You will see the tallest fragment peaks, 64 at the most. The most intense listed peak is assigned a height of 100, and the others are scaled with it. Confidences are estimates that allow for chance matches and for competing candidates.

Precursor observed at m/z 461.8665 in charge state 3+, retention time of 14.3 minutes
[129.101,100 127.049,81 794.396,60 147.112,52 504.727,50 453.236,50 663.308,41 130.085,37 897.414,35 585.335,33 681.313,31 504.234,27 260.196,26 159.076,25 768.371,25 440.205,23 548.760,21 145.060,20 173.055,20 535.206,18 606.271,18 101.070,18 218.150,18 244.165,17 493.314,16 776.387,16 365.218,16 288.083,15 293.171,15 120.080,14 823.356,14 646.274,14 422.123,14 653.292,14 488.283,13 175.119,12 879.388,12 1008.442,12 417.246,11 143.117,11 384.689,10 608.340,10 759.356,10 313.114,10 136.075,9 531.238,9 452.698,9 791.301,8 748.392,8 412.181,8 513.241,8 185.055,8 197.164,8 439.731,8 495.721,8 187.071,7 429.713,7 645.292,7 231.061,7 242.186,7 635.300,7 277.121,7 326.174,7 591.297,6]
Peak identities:
147.11,y1
218.15,y2
365.22,y3
493.31,y4
608.34,y5
768.37,y6
384.69,y6++
897.41,y7
513.24,y8++
548.76,y9++
606.27,y10++
173.06,b2
288.08,b3
129.10,y1-H2O
130.09,y1-NH3
440.21,y7-H2O++
1008.44,y8-NH3
504.23,y8-H2O++
504.73,y8-NH3++
145.06,a2
101.07,Imm-Q
120.08,Imm-F
Candidate sequences:
1. GDDAQEC[+57.0215]DKFAK: 99%
Mods: carbamidomethylation on C7 | Formula: C56H86N16O23S | Theoretical neutral mass: 1382.5772 Da | Bonds covered: 10 of 11 | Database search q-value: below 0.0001 | Protein match: Cytochrome c oxidase subunit 6b-1 (KIW84_022221, A0A9D4YBY6) | Residues whose order the peaks leave open: G1-D2

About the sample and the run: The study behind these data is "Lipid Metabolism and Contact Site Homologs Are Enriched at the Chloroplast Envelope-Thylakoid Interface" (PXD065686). Sample source (organism): Lathyrus oleraceus. Experimental condition: material: chloroplast membrane fraction; extract: sucrose gradient membrane fraction, in-gel tryptic digest. The sample was digested using trypsin. The instrument was Orbitrap Eclipse.